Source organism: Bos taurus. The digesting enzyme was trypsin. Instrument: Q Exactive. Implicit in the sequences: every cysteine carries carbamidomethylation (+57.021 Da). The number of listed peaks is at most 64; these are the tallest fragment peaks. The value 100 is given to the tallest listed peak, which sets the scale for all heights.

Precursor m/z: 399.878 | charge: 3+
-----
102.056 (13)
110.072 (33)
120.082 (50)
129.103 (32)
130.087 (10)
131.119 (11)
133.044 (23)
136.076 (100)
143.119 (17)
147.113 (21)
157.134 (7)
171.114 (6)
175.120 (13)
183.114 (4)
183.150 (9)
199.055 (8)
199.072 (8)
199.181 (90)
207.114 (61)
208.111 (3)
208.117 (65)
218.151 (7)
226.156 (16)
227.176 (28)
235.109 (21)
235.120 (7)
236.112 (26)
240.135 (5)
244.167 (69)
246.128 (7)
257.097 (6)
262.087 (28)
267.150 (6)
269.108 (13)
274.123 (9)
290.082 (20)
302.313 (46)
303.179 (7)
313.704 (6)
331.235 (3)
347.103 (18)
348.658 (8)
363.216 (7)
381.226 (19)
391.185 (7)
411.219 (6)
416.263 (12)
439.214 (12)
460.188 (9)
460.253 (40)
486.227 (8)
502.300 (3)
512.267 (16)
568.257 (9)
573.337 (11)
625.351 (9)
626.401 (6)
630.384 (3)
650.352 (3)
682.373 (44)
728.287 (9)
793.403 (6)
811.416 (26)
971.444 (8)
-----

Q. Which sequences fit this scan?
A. LLCEGLMHPK, high

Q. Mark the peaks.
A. 102.056: E immonium, 110.072: H immonium, 129.103: y1-H2O, 130.087: y1-NH3, 133.044: C(cam) immonium, 147.113: y1, 199.181: a2, 226.156: y2-H2O, 227.176: b2, 244.167: y2, 347.103: internal-CEG, 363.216: y3-H2O, 381.226: y3, 439.214: internal-GLMH, 460.188: internal-LCEG, 486.227: y8++, 512.267: y4, 625.351: y5, 682.373: y6, 793.403: y7-H2O, 811.416: y7, 971.444: y8

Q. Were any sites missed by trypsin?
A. None present.